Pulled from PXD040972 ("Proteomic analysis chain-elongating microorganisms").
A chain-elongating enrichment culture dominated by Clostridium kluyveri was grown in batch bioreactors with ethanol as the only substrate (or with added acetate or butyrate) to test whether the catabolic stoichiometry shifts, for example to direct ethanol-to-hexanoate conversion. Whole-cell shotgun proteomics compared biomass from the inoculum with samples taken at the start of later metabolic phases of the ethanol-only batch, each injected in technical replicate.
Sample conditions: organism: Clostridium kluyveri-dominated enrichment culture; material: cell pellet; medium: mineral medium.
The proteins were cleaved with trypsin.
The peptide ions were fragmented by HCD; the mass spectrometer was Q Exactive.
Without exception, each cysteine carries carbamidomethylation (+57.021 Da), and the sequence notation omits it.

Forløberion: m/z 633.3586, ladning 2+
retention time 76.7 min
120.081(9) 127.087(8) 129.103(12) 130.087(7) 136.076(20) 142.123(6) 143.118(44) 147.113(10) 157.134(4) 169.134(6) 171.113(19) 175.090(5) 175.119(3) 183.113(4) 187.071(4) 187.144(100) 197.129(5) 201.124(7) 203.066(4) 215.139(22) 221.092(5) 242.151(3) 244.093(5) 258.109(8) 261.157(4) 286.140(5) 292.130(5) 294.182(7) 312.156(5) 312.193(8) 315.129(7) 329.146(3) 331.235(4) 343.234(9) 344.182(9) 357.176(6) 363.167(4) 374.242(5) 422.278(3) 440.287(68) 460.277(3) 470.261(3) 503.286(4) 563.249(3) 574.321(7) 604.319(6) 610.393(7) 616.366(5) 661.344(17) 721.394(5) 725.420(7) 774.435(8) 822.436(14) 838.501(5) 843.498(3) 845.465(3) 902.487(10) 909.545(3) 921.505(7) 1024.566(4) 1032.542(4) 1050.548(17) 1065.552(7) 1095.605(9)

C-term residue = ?
K, that is, lysine.

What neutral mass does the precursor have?
M = (m/z − 1.00728) × 2 = 1264.703 Da.

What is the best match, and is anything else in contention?
* AVADALDGLPPVK (0.99)

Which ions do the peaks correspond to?
y1+ at 147.113, y3+ at 343.234, y4+ at 440.287, y6+ at 610.393, y7+ at 725.420, y8+ at 838.501, y9+ at 909.545, y10+ at 1024.566, y11+ at 1095.605, b2+ at 171.113, b3+ at 242.151, b4+ at 357.176, y1-H2O+ at 129.103, y1-NH3+ at 130.087, y4-H2O+ at 422.278, a2+ at 143.118, internal ADA at 258.109, internal VAD at 286.140, internal PPV at 294.182
Another precursor seems to contribute: SDGYNLIELGGK [z=2] - b2+ at 203.066, y3+ at 261.157, y4+ at 374.242, y5+ at 503.286, y6+ at 616.366, y8+ at 843.498